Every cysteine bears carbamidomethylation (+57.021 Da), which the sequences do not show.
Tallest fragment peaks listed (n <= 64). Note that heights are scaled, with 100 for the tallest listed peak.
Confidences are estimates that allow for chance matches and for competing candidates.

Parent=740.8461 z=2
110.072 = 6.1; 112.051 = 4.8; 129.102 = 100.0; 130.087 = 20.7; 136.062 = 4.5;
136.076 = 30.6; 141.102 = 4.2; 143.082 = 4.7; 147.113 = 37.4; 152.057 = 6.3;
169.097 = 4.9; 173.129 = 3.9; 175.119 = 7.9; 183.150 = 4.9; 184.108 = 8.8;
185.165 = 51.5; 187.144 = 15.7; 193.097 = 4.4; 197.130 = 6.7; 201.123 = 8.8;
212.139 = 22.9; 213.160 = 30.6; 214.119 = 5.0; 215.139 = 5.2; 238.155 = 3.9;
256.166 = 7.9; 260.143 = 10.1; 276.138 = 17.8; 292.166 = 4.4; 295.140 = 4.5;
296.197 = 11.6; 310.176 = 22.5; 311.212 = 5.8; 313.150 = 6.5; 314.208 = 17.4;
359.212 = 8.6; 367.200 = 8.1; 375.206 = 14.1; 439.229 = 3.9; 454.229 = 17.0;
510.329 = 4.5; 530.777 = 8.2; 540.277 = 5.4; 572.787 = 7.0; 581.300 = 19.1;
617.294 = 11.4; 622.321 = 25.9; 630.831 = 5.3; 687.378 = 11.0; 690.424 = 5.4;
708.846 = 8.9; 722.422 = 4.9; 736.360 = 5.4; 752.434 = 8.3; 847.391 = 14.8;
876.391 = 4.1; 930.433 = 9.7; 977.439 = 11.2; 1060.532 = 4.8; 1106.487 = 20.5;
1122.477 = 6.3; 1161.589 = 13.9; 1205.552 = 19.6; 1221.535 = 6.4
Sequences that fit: {"M(+15.99)KVETCVYSGYK": "99%"}
Modifications: oxidation on M1 | Molecular formula: C64H101N15O21S2 | Calculated mass: 1479.6738 Da | Cleavages seen: 9 of 11 | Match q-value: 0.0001 | Protein's organism: Caenorhabditis elegans | Observed mass: 1479.678 Da
Identified fragments:
110.072 = 6.1 (?); 112.051 = 4.8 (?); 129.102 = 100.0 (y1-H2O); 130.087 = 20.7 (y1-NH3); 136.062 = 4.5 (?);
136.076 = 30.6 (immonium Y); 141.102 = 4.2 (?); 143.082 = 4.7 (?); 147.113 = 37.4 (y1); 152.057 = 6.3 (?);
169.097 = 4.9 (?); 173.129 = 3.9 (?); 175.119 = 7.9 (?); 183.150 = 4.9 (?); 184.108 = 8.8 (?);
185.165 = 51.5 (?); 187.144 = 15.7 (?); 193.097 = 4.4 (?); 197.130 = 6.7 (?); 201.123 = 8.8 (?);
212.139 = 22.9 (b2-CH4SO); 213.160 = 30.6 (?); 214.119 = 5.0 (?); 215.139 = 5.2 (?); 238.155 = 3.9 (?);
256.166 = 7.9 (?); 260.143 = 10.1 (?); 276.138 = 17.8 (b2); 292.166 = 4.4 (y2-H2O); 295.140 = 4.5 (?);
296.197 = 11.6 (?); 310.176 = 22.5 (y2); 311.212 = 5.8 (?); 313.150 = 6.5 (?); 314.208 = 17.4 (?);
359.212 = 8.6 (?); 367.200 = 8.1 (y3); 375.206 = 14.1 (b3); 439.229 = 3.9 (?); 454.229 = 17.0 (y4);
510.329 = 4.5 (?); 530.777 = 8.2 (?); 540.277 = 5.4 (?); 572.787 = 7.0 (?); 581.300 = 19.1 (?);
617.294 = 11.4 (y5); 622.321 = 25.9 (?); 630.831 = 5.3 (?); 687.378 = 11.0 (?); 690.424 = 5.4 (?);
708.846 = 8.9 (parent-CH4SO++); 722.422 = 4.9 (?); 736.360 = 5.4 (?); 752.434 = 8.3 (?); 847.391 = 14.8 (?);
876.391 = 4.1 (y7); 930.433 = 9.7 (?); 977.439 = 11.2 (y8); 1060.532 = 4.8 (?); 1106.487 = 20.5 (y9);
1122.477 = 6.3 (?); 1161.589 = 13.9 (?); 1205.552 = 19.6 (y10); 1221.535 = 6.4 (?)

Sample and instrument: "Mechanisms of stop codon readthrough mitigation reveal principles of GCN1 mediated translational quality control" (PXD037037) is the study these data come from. Organisms in this study: Caenorhabditis elegans and Homo sapiens. The protease here was trypsin. Mass spectrometer: Q Exactive HF. Fragmentation method: HCD.